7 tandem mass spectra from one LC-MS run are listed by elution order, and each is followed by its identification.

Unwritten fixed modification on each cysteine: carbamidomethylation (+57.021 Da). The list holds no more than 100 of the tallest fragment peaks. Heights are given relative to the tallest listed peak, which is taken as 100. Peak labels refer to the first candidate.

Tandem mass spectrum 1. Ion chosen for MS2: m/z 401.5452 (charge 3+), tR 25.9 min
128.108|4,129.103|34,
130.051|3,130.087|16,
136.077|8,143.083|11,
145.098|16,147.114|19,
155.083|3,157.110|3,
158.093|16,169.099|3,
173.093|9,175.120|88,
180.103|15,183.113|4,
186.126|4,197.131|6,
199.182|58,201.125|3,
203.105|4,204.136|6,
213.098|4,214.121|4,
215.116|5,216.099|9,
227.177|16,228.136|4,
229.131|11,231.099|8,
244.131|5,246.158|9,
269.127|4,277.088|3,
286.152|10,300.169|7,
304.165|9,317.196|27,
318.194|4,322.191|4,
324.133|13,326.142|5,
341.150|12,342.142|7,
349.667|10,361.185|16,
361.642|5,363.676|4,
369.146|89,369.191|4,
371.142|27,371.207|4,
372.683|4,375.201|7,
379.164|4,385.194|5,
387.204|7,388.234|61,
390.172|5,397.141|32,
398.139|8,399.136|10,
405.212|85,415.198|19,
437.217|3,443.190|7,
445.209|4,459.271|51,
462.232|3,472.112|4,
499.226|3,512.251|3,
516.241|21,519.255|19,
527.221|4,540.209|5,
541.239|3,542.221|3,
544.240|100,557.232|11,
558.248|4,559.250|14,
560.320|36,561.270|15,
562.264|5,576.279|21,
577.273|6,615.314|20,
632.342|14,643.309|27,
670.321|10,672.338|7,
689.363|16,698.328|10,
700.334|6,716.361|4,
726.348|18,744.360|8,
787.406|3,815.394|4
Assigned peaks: 175.120 (y1+) | 246.158 (y2+) | 317.196 (y3+) | 388.234 (y4+) | 459.271 (y5+) | 560.320 (y6+) | 286.152 (b2+) | 415.198 (b3+) | 544.240 (b4+) | 643.309 (b5+) | 744.360 (b6+) | 372.683 (b6++) | 815.394 (b7+) | 157.110 (y1-H2O+) | 158.093 (y1-NH3+) | 229.131 (y2-NH3+) | 300.169 (y3-NH3+) | 371.207 (y4-NH3+) | 269.127 (b2-NH3+) | 726.348 (b6-H2O+) | 363.676 (b6-H2O++) | 387.204 (a3+) | 516.241 (a4+) | 615.314 (a5+) | 716.361 (a6+) | 787.406 (a7+) | 214.121 (int(AAA)) | 244.131 (int(TAA))
Call: REEEVTAAAAR - 99%
Mods: none | Calculated monoisotopic mass: 1201.6051 Da | Error: +7.2 ppm | Bond coverage: 9 of 10

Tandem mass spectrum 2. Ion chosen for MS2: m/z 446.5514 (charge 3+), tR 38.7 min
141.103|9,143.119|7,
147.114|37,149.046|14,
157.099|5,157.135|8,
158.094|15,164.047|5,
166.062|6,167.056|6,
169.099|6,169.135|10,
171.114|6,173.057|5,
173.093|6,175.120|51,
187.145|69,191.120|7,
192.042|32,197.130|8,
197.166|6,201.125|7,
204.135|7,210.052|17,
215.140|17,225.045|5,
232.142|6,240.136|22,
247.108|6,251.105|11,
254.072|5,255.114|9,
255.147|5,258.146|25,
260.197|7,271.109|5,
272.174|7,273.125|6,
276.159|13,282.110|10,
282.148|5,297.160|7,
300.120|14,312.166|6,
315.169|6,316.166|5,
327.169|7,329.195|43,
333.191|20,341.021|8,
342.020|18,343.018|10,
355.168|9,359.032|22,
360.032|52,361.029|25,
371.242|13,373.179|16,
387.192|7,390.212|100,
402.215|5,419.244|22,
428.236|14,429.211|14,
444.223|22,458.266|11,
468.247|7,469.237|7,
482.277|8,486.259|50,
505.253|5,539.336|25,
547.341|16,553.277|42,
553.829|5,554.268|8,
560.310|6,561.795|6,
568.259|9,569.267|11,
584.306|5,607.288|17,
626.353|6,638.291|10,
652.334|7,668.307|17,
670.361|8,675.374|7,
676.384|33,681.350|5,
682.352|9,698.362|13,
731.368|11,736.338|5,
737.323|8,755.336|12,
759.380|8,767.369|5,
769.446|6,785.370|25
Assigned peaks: 175.120 (y1+) | 333.191 (y3+) | 390.212 (y4+) | 553.277 (y5+) | 668.307 (y6+) | 755.336 (y7+) | 258.146 (b2+) | 373.179 (b3+) | 486.259 (b4+) | 785.370 (b7+) | 158.094 (y1-NH3+) | 316.166 (y3-NH3+) | 737.323 (y7-H2O+) | 240.136 (b2-H2O+) | 355.168 (b3-H2O+) | 468.247 (b4-H2O+) | 469.237 (b4-NH3+) | 652.334 (b6-H2O+) | 767.369 (b7-H2O+) | 458.266 (a4+) | 282.110 (int(PSD-H2O)) | 300.120 (int(PSD))
Call: KEDLPSDYGGTR - 99%
Mods: none | Calculated monoisotopic mass: 1336.6259 Da | Error: +4.8 ppm | Bond coverage: 9 of 11

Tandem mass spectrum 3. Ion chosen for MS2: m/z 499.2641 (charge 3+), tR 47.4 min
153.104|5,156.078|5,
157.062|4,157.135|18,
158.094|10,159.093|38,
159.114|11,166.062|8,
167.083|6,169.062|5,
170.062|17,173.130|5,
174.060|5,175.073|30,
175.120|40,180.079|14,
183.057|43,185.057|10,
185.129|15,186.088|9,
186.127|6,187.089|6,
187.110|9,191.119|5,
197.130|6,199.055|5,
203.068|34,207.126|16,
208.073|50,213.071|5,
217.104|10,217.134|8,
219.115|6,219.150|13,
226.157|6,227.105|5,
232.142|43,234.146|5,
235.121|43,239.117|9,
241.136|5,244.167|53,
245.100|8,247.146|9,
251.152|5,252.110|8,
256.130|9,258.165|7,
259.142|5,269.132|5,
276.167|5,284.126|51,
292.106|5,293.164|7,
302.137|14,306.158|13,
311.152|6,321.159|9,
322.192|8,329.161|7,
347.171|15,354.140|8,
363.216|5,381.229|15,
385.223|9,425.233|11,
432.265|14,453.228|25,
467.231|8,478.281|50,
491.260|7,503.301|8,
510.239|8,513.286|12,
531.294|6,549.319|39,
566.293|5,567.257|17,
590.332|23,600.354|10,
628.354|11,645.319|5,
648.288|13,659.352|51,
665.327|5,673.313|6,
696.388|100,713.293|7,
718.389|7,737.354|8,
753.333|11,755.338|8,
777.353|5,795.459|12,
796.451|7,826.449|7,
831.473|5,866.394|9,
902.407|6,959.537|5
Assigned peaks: 175.120 (y1+) | 276.167 (y2+) | 432.265 (y4+) | 503.301 (y5+) | 590.332 (y6+) | 718.389 (y7+) | 831.473 (y8+) | 959.537 (y9+) | 269.132 (b4++) | 665.327 (b5+) | 158.094 (y1-NH3+) | 259.142 (y2-NH3+) | 648.288 (b5-NH3+) | 258.165 (a2+) | 159.093 (Imm-W)
Call: WVNHQLQSAGVTR - 90%
Mods: none | Calculated monoisotopic mass: 1494.7692 Da | Error: +0.9 ppm | Bond coverage: 8 of 12
Likely interfering peptide: DSVFAPHPK, charge 2, m/z 499.26; its peaks: 203.068 (b2+) | 244.167 (y2+) | 302.137 (b3+) | 381.229 (y3+) | 478.281 (y4+) | 549.319 (y5+) | 696.388 (y6+) | 795.459 (y7+)

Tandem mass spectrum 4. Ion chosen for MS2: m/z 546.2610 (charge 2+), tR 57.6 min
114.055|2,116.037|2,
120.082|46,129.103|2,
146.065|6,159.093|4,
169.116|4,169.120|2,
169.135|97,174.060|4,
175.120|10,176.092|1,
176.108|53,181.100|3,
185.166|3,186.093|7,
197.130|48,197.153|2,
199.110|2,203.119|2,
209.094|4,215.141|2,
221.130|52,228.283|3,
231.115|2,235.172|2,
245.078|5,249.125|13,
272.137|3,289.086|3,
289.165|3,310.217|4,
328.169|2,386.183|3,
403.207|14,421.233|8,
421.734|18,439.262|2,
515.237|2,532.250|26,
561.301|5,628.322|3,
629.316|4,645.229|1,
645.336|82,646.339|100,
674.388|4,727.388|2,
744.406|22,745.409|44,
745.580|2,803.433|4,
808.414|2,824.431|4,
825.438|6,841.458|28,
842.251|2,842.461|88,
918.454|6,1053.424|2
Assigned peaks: 175.120 (y1+) | 561.301 (y4+) | 674.388 (y5+) | 803.433 (y6+) | 918.454 (y7+) | 174.060 (b1+) | 289.086 (b2+) | 146.065 (a1+)
Call: [Acetyl]-MDEIEKER - 90%
Mods: acetylation on the N-terminus | Calculated monoisotopic mass: 1090.4965 Da | Error: +10.0 ppm | Bond coverage: 5 of 7
Likely interfering peptide: FTPVLENNR, charge 2, m/z 545.29; its peaks: 249.125 (b2+) | 289.165 (y2+) | 403.207 (y3+) | 532.250 (y4+) | 645.336 (y5+) | 744.406 (y6+) | 841.458 (y7+)

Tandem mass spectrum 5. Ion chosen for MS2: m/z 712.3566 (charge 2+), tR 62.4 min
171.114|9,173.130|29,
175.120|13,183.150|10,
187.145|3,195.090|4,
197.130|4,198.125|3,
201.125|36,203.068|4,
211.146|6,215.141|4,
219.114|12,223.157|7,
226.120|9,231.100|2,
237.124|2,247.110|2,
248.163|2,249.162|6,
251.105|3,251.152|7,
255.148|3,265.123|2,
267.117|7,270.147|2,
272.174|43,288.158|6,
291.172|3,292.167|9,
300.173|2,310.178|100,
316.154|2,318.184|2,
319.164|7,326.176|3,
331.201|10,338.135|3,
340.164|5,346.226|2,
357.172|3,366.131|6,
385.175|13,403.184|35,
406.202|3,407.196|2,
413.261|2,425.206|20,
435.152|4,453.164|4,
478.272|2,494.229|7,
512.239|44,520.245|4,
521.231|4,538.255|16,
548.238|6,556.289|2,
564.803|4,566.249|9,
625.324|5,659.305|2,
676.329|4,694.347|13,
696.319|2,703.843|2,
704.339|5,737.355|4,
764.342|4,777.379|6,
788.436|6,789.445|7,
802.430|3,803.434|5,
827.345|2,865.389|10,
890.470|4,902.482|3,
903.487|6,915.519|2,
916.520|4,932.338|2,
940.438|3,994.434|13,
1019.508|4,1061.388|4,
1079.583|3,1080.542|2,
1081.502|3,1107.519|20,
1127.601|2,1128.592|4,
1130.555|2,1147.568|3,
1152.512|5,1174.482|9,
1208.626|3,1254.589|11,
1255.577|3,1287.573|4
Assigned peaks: 175.120 (y1+) | 676.329 (y6+) | 777.379 (y7+) | 890.470 (y8+) | 1019.508 (y9+) | 1147.568 (y10+) | 659.305 (y6-NH3+) | 249.162 (a2+) | 703.843 (precursor-NH3++)
Call: YIQEITSADVER - 90%
Mods: none | Calculated monoisotopic mass: 1422.6991 Da | Error: -0.3 ppm | Bond coverage: 6 of 11

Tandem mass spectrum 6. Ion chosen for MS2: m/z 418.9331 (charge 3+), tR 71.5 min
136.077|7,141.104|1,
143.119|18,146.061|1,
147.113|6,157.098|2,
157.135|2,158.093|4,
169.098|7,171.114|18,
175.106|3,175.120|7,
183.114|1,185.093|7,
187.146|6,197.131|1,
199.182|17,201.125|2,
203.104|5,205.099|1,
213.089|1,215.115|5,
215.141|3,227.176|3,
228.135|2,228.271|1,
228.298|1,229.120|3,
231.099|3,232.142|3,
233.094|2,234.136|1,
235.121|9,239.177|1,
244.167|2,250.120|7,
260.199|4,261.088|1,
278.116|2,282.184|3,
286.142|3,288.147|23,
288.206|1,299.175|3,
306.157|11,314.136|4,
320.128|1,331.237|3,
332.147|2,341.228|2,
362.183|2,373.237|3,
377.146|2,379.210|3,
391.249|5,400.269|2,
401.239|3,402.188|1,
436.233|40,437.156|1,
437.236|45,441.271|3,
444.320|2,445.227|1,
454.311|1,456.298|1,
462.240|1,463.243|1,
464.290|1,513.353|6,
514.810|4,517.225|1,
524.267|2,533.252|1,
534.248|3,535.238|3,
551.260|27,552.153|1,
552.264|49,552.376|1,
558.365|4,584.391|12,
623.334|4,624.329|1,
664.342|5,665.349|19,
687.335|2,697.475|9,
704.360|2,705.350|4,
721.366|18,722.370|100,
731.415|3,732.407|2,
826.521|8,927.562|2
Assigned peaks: 147.113 (y1+) | 244.167 (y2+) | 400.269 (y3+) | 513.353 (y4+) | 584.391 (y5+) | 697.475 (y6+) | 826.521 (y7+) | 927.562 (y8+) | 464.290 (y8++) | 514.810 (y9++) | 227.176 (b2+) | 199.182 (a2+)
Call: LITTELAIRPK - 90%
Mods: none | Calculated monoisotopic mass: 1253.7707 Da | Error: +5.4 ppm | Bond coverage: 9 of 10

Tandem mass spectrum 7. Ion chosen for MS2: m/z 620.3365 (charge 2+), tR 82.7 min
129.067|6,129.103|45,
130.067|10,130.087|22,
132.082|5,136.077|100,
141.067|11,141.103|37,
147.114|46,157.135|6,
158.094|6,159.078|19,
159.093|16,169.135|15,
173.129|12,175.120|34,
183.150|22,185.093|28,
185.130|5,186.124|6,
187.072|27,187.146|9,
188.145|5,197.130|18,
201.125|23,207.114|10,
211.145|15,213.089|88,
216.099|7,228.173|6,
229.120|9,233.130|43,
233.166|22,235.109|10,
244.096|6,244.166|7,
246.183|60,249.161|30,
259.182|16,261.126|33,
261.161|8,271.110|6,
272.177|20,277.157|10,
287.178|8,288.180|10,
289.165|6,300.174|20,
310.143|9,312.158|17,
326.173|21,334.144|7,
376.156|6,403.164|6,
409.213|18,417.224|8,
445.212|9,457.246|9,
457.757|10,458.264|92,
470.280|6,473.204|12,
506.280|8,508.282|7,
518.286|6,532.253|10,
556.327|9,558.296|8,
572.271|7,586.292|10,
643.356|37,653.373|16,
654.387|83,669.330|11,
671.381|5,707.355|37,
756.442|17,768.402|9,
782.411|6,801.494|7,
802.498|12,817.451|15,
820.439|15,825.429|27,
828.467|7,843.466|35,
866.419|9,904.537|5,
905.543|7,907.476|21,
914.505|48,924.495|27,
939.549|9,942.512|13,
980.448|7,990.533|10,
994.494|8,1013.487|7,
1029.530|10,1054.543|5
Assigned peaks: 147.114 (y1+) | 246.183 (y2+) | 458.264 (y4+) | 654.387 (y6+) | 817.451 (y7+) | 914.505 (y8+) | 457.757 (y8++) | 1029.530 (y9+) | 211.145 (b2+) | 326.173 (b3+) | 586.292 (b5+) | 782.411 (b7+) | 994.494 (b9+) | 129.103 (y1-H2O+) | 130.087 (y1-NH3+) | 228.173 (y2-H2O+) | 183.150 (a2+) | 558.296 (a5+) | 310.143 (int(PDP)) | 312.158 (int(VPD)) | 376.156 (int(DPY)) | 409.213 (int(PVPD)) | 457.246 (int(PYPV)) | 473.204 (int(PDPY)) | 508.282 (int(PVPDV)) | 669.330 (int(PDPYPV)) | 136.077 (Imm-Y)
Call: LPDPYPVPDVK - 99%
Mods: none | Calculated monoisotopic mass: 1238.6547 Da | Error: +3.0 ppm | Bond coverage: 7 of 10

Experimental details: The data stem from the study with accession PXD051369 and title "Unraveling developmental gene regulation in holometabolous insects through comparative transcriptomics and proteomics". Sample: Bombyx mori. Conditions of this sample: material: whole animal; time: egg, freshly laid (white); stage: egg. enzyme=trypsin. The fragmentation method was HCD, and the measurements were made on Orbitrap Exploris 480.